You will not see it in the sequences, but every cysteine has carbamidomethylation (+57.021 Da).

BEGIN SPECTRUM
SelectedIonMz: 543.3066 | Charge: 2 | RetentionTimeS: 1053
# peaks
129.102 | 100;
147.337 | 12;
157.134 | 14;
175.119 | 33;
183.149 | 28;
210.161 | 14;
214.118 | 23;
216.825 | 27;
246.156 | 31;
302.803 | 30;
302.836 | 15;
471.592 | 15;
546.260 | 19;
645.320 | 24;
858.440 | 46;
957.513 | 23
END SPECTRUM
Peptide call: KVNVVNGEAR
Estimated probability: 99%
Alternative assignments: n/a
Intensity explained: 47% | Cleavages seen: 6 of 9 | Protein: Dihydrolipoyl dehydrogenase (lpdA, B4F0Y6) | Protein's organism: Proteus mirabilis
Labelled peaks: [(175.12, "y(1)"), (210.16, "b(2)-H2O"), (214.12, "int VN"), (246.16, "y(2)"), (546.26, "y(5)"), (645.32, "y(6)"), (858.44, "y(8)"), (957.51, "y(9)")]

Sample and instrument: The study's record names Candida albicans and Proteus mirabilis HI4320. Sample details: strain: HI4320; medium: KBM cell culture medium; treatment: none (unconditioned medium); time: 5 h. Proteins were cut into peptides with trypsin. Acquired on Q Exactive HF.